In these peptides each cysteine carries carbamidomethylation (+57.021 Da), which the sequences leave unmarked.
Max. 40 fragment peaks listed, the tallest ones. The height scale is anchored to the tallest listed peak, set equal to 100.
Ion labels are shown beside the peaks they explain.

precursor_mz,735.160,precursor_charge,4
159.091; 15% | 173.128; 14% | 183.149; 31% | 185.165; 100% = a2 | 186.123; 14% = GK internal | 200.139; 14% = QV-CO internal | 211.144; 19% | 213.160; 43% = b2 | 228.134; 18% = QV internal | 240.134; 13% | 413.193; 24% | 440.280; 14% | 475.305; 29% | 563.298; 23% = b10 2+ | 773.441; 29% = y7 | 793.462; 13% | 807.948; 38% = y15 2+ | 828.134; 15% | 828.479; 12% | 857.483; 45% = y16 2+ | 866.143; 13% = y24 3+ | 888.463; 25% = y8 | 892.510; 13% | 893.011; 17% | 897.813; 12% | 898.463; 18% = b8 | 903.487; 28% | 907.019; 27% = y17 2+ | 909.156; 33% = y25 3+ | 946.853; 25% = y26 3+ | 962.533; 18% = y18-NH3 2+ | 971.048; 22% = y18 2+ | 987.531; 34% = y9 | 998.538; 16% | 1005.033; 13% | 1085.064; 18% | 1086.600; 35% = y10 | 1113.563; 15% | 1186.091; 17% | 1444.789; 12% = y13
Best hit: VLEDGKQQVQVVGLTEKVVDGVEEVLK [99%]
Chemical formula: C129H221N33O44
Monoisotopic mass: 2936.6070 Da
Intensity explained: 63%
Cleavages seen: 13 of 26
From protein: Kinesin-like protein Klp10A (Klp10A, Q960Z0)
Species: Drosophila melanogaster
Order not shown by the fragments: D4-Q8, G13-L14, T15-K17, G21-K27

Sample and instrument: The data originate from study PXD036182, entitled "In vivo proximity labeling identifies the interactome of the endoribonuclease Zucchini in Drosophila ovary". Source species: Drosophila melanogaster. Conditions of this sample: material: ovary; genotype: transgenic Zucchini-TurboID; treatment: bait: Zucchini-TurboID; extract: streptavidin-enriched biotinylated peptides. Cleavage enzyme: trypsin. The fragmentation method was HCD, and the measurements were made on Orbitrap Eclipse.